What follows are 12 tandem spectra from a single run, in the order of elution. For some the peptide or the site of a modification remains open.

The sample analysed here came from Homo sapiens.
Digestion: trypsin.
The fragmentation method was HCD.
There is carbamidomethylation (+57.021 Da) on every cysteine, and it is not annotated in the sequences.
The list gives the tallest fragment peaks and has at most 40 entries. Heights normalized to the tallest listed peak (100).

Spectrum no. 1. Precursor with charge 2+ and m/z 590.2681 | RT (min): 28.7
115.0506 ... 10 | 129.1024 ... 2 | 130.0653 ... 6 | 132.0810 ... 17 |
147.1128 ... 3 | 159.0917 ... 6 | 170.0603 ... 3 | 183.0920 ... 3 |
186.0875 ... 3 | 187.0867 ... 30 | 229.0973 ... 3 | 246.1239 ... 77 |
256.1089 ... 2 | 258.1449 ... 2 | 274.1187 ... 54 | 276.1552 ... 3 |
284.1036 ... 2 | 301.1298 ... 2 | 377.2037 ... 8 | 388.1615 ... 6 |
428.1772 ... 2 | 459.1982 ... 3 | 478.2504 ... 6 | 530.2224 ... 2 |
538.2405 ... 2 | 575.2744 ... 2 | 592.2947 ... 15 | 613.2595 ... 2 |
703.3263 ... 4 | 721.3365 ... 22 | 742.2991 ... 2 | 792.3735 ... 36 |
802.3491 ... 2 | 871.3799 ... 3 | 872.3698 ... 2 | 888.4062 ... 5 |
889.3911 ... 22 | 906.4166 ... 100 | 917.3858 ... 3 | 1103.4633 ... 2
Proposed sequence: SWNAENTTEK
Conf.: 99%
Modified residues: none | Residues whose order the peaks leave open: S1-W2
Annotation:
129.10	y1-18
147.11	y1
159.09	Imm-W
186.09	internal NA
246.12	a2
256.11	b2-18
258.14	y2-18
274.12	b2
276.16	y2
301.13	internal WN
377.20	y3
388.16	b3
459.20	b4
478.25	y4
538.24	y9-17^2+
592.29	y5
703.33	y6-18
721.34	y6
792.37	y7
888.41	y8-18
889.39	y8-17
906.42	y8

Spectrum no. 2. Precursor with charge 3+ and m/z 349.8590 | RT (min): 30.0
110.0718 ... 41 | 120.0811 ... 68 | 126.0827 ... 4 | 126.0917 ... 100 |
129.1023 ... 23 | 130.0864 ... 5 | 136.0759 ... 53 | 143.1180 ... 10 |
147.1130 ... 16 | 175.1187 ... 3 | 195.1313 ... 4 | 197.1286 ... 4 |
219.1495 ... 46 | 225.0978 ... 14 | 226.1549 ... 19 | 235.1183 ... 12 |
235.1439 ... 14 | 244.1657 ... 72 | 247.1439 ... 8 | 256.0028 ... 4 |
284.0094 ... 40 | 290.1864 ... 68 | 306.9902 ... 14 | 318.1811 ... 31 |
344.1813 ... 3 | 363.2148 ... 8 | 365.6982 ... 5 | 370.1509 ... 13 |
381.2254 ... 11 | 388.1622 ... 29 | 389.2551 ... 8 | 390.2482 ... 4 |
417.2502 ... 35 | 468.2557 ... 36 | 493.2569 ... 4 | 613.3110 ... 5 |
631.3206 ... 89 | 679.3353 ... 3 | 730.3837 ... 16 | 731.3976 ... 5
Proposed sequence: [+42.0106]-KFVYSHPK
Conf.: 90%
Other candidates: K[+42.0106]FVYSHPK (10%)
These differ only in where the modification sits.
Modified residues: acetylation on the N-terminus | Residues whose order the peaks leave open: K1-F2
Annotation for the leading candidate:
110.07	Imm-H
120.08	Imm-F
129.10	y1-18
130.09	y1-17
136.08	Imm-Y
143.12	a1
147.11	y1
219.15	internal FV-28
225.10	internal SH
226.15	y2-18
235.12	internal HP
244.17	y2
247.14	internal FV
290.19	a2
318.18	b2
344.18	parent-17^3+
363.21	y3-18
365.70	y6^2+
370.15	internal YSH-18
381.23	y3
388.16	internal YSH
389.26	a3
417.25	b3
468.26	y4
613.31	y5-18
631.32	y5
730.38	y6

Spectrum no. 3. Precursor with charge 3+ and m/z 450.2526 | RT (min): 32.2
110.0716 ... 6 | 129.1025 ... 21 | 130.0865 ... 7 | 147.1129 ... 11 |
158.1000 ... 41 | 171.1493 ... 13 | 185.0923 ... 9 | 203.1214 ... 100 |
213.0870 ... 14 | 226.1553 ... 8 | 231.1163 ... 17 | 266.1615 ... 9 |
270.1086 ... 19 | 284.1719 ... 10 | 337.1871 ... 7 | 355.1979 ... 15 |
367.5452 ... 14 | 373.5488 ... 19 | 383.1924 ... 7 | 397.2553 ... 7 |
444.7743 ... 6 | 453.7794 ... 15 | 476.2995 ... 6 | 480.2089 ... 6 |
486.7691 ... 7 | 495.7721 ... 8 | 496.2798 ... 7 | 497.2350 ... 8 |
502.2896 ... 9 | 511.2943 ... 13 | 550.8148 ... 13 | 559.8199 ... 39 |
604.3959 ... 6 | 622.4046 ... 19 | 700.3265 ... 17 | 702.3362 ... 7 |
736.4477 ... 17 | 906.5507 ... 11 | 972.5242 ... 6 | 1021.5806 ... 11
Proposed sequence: MVPDGINPKLHK
Conf.: 99%
Modified residues: none | Residues whose order the peaks leave open: M1-V2, G5-I6, P8-K9
Annotation:
110.07	Imm-H
129.10	y1-18
130.09	y1-17
147.11	y1
185.09	internal PD-28
203.12	a2
213.09	internal PD
226.16	internal PK
231.12	b2
266.16	y2-18
270.11	internal PDG
284.17	y2
373.55	y10^3+
383.19	internal PDGI
397.26	y3
453.78	y8^2+
476.30	internal PKLH
497.24	internal PDGIN
502.29	y9-18^2+
511.29	y9^2+
550.81	y10-18^2+
559.82	y10^2+
622.40	y5
736.45	y6
906.55	y8
1021.58	y9

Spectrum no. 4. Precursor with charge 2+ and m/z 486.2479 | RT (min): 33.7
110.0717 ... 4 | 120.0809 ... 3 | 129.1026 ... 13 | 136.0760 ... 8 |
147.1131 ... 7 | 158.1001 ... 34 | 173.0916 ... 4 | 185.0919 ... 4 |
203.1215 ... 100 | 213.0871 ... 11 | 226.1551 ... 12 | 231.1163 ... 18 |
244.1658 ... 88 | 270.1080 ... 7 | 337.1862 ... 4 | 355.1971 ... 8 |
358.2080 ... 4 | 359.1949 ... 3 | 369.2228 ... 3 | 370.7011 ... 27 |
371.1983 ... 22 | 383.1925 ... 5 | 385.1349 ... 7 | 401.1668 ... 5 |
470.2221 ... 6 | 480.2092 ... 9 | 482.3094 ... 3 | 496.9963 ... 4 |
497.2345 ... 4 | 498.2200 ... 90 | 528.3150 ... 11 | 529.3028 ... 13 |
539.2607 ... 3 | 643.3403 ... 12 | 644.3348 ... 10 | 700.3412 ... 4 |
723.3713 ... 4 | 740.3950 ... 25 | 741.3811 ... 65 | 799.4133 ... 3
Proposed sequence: MVPDGIN[+0.9840]PK
Conf.: 99%
Modified residues: deamidation on N7 | Residues whose order the peaks leave open: M1-V2, G5-I6
Annotation:
129.10	y1-18
147.11	y1
185.09	internal PD-28
203.12	a2
213.09	internal PD
226.16	y2-18
231.12	b2
244.17	y2
270.11	internal PDG
359.19	y3
371.20	y7^2+
383.19	internal PDGI
401.17	internal DGIN[+0.9840]
498.22	internal PDGIN[+0.9840]
529.30	y5
644.33	y6
723.37	y7-18
741.38	y7

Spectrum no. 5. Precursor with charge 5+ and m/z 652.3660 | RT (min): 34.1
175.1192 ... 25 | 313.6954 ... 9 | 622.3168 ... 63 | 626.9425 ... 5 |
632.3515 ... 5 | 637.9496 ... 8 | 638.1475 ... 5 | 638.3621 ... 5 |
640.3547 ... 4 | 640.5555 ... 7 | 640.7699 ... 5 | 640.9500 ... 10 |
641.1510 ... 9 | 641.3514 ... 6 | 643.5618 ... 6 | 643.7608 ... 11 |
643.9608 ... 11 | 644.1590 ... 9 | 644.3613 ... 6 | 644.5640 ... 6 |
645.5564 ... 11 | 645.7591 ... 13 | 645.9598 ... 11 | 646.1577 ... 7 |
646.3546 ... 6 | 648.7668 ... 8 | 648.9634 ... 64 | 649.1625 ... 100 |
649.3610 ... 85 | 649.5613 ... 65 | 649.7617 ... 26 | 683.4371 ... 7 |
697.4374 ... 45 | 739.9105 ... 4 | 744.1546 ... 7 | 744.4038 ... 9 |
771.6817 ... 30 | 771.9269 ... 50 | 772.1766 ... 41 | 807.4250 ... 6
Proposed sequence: KRQGRIVIILSEGREERIYNQSQSNKR
Conf.: 60%
Annotation:
175.12	y1
313.70	b5^2+
622.32	y15^3+
632.35	y5
648.77	parent-18^5+
648.96	parent-17^5+
649.16	parent-17^5+ isotope
649.36	parent-17^5+ 2nd isotope
649.56	parent-17^5+ 3rd isotope
697.44	b12^2+
807.43	y20^3+

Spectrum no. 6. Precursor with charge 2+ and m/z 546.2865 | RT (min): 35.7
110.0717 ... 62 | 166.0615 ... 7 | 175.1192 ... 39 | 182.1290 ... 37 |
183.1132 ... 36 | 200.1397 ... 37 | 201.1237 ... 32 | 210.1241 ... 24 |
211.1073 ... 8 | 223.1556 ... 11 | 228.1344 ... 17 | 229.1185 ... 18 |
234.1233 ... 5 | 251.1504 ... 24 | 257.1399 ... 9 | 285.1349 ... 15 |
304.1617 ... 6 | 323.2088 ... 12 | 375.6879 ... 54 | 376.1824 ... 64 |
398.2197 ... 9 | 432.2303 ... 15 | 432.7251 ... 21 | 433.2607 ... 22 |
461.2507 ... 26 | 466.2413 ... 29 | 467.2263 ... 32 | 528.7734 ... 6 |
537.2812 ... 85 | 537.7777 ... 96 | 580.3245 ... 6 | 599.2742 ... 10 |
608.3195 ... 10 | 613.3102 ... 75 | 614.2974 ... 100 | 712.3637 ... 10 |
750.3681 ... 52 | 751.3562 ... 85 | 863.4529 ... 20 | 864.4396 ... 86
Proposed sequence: QVLHFYQ[+0.9840]R
Conf.: 99%
Modified residues: deamidation on Q7 | Residues whose order the peaks leave open: Q1-V2
Annotation:
110.07	Imm-H
175.12	y1
200.14	a2
210.12	b2-18
211.11	b2-17
223.16	internal LH-28
228.13	b2
251.15	internal LH
257.14	internal HF-28
285.13	internal HF
304.16	y2
323.21	b3-18
376.18	y5^2+
398.22	internal LHF
432.73	y6^2+
461.25	b4-17
467.23	y3
537.28	parent-18^2+
537.78	parent-17^2+
608.32	b5-17
614.30	y4
751.36	y5
864.44	y6

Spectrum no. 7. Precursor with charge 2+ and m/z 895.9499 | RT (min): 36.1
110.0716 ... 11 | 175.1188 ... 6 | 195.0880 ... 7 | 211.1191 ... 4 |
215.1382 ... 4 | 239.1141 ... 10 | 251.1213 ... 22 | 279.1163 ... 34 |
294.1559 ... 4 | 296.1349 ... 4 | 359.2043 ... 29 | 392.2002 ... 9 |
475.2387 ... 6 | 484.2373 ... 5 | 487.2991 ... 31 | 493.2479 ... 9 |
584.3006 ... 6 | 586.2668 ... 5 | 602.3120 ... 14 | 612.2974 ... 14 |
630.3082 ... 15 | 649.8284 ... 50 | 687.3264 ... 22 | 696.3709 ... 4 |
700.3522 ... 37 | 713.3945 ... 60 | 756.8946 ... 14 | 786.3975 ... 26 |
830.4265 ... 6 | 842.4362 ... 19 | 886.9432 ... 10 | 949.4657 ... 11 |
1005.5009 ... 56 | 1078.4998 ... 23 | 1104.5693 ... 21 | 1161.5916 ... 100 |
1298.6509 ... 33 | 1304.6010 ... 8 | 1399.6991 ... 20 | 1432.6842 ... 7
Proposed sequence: MFITHGVYEPEKPSR
Conf.: 99%
Modified residues: none | Residues whose order the peaks leave open: P10-E11, P13-S14
Annotation:
110.07	Imm-H
175.12	y1
195.09	internal HG
211.12	internal TH-28
215.14	internal IT
239.11	internal TH
251.12	a2
279.12	b2
294.16	internal HGV
296.13	internal THG
359.20	y3
392.20	b3
475.24	b8^2+
484.24	internal EPEK
487.30	y4
493.25	b4
602.31	a5
612.30	b5-18
630.31	b5
649.83	y11^2+
687.33	b6
696.37	y6-17
700.35	y12^2+
713.39	y6
756.89	y13^2+
786.40	b7
830.43	y14^2+
842.44	y7
886.94	parent-18^2+
949.47	b8
1005.50	y8
1078.50	b9
1104.57	y9
1161.59	y10
1298.65	y11
1304.60	b11
1399.70	y12
1432.68	b12

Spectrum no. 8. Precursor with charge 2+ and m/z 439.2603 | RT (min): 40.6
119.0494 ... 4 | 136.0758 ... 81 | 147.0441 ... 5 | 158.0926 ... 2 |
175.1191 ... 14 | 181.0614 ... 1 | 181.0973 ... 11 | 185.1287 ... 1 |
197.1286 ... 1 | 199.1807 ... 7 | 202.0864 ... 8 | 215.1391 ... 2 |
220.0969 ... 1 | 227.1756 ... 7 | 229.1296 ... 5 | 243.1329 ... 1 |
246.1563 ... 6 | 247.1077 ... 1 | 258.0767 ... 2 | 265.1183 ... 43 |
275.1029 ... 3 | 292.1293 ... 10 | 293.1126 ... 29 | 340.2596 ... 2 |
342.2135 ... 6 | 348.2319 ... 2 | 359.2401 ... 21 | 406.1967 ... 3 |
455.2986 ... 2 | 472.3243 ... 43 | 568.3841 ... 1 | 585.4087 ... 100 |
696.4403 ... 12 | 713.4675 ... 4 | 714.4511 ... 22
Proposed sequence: YQ[+0.9840]IILAR
Conf.: 99%
Modified residues: deamidation on Q2 | Residues whose order the peaks leave open: none
Annotation:
136.08	Imm-Y
158.09	y1-17
175.12	y1
185.13	internal LA
199.18	internal II-28
215.14	internal Q[+0.9840]I-28
227.18	internal II
229.13	y2-17
243.13	internal Q[+0.9840]I
246.16	y2
265.12	a2
275.10	b2-18
293.11	b2
340.26	internal IIL
342.21	y3-17
359.24	y3
406.20	b3
455.30	y4-17
472.32	y4
568.38	y5-17
585.41	y5
714.45	y6

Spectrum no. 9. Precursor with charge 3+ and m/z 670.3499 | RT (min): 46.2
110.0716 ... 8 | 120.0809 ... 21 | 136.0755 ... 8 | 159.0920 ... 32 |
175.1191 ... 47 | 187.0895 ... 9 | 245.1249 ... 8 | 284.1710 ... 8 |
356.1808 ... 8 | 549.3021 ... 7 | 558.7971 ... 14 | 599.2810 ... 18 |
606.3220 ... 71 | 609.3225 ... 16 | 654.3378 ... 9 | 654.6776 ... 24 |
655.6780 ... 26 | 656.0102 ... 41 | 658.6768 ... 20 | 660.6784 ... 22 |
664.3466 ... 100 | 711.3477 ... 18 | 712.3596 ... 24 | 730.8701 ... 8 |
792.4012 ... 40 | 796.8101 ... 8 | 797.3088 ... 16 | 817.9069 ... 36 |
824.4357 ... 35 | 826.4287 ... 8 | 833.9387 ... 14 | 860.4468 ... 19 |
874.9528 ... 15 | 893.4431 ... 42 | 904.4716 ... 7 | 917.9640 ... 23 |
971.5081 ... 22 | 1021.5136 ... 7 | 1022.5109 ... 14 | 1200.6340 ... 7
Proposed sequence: [+42.0106]-SGRQRTLFQTWGSSISR
Conf.: 99%
Modified residues: acetylation on the N-terminus | Residues whose order the peaks leave open: S1-R3, Q4-F8, I15-S16
Annotation:
120.08	Imm-F
159.09	Imm-W
175.12	y1
245.12	y2-17
356.18	b6-17^2+
549.30	y5
558.80	b9^2+
606.32	y6
609.32	b10^2+
664.35	parent-18^3+
711.35	b6-17
730.87	b12^2+
792.40	y7
817.91	b14^2+
824.44	b7-17
833.94	y14^2+
893.44	y8
917.96	b16^2+
971.51	b8-17
1021.51	y9

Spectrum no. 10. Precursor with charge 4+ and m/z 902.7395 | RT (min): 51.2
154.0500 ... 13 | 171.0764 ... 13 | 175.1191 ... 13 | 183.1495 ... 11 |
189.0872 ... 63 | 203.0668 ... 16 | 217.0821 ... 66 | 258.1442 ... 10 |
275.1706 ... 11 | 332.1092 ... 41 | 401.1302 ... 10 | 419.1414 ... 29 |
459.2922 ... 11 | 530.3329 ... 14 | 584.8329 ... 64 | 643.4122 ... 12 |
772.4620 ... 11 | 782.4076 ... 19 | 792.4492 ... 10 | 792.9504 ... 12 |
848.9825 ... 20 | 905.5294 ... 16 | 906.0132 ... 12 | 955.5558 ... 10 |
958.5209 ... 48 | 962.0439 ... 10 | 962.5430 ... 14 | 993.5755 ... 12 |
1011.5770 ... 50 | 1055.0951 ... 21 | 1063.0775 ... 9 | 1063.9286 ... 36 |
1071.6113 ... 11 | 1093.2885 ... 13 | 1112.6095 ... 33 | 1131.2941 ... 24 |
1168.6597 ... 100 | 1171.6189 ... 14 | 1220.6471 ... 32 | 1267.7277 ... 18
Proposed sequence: SEDSPDILTYSHERKVEKLIVPLGEELAAIQK
Conf.: 90%
Modified residues: none | Residues whose order the peaks leave open: S1-E2, P5-I7, L8-I20, G24-E25, A29-I30, Q31-K32
Annotation:
189.09	a2
203.07	internal DS
217.08	b2
258.14	y2-17
275.17	y2
332.11	b3
401.13	b4-18
419.14	b4
459.29	y4
530.33	y5
584.83	y11^2+
643.41	y6
772.46	y7
955.56	y25^3+
958.52	y9
1063.93	y28^3+
1071.61	y10
1131.29	y30^3+
1168.66	y11
1220.65	b21^2+
1267.73	y12

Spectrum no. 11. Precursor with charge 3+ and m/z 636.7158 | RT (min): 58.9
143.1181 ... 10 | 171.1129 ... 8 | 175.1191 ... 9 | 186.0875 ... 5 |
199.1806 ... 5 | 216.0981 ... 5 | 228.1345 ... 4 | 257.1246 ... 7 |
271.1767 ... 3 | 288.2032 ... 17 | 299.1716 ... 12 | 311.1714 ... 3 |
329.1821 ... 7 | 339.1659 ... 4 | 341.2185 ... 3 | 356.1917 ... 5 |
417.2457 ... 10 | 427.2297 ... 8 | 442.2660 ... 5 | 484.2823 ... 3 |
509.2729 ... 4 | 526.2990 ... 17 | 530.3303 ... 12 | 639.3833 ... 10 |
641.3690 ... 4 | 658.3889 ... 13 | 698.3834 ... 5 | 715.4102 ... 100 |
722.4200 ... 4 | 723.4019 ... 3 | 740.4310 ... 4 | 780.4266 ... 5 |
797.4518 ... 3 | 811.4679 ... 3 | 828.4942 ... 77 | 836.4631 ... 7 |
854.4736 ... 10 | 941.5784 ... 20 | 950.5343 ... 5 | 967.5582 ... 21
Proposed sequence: AVQQVITNLLIGQIELR
Conf.: 99%
Modified residues: none | Residues whose order the peaks leave open: A1-V2
Annotation:
143.12	a2
171.11	b2
175.12	y1
186.09	internal GQ
216.10	internal TN
228.13	internal VQ
257.12	internal QQ
271.18	a3
288.20	y2
299.17	b3
311.17	internal ITN-18
329.18	internal ITN
341.22	internal QVI
356.19	internal VQQ
417.25	y3
427.23	b4
442.27	internal QVIT
509.27	b5-17
526.30	b5
530.33	y4
639.38	b6
658.39	y5
698.38	y6-17
715.41	y6
722.42	b7-18
723.40	b7-17
740.43	b7
811.47	y7-17
828.49	y7
836.46	b8-18
854.47	b8
941.58	y8
950.53	b9-17
967.56	b9

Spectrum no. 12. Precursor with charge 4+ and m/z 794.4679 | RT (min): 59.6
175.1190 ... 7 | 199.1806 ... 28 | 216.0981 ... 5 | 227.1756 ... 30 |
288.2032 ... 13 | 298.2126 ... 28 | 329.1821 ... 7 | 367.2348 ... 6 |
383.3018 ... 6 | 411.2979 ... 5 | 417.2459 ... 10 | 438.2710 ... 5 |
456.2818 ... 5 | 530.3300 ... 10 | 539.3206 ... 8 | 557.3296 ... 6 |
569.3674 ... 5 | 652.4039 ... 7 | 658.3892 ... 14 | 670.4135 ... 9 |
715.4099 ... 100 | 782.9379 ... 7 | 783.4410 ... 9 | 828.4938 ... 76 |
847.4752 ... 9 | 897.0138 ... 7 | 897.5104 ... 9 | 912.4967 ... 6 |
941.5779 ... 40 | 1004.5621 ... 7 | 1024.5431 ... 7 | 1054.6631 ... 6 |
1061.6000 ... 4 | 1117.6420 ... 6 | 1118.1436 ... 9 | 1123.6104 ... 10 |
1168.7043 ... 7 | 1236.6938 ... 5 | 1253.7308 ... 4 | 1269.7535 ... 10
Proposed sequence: ILALSATPGSDIKAVQQVITNLLIGQIELR
Conf.: 99%
Modified residues: none | Residues whose order the peaks leave open: S5-A6, P8-Q17
Annotation:
175.12	y1
199.18	a2
216.10	internal TN
227.18	b2
288.20	y2
298.21	b3
329.18	internal ITN
383.30	a4
411.30	b4
417.25	y3
530.33	y4
569.37	b6
652.40	b7-18
658.39	y5
670.41	b7
715.41	y6
828.49	y7
847.48	b17^2+
897.01	b18^2+
897.51	b18^2+ isotope
941.58	y8
1054.66	y9
1117.64	b22^2+
1118.14	b22^2+ isotope
1168.70	y10
1269.75	y11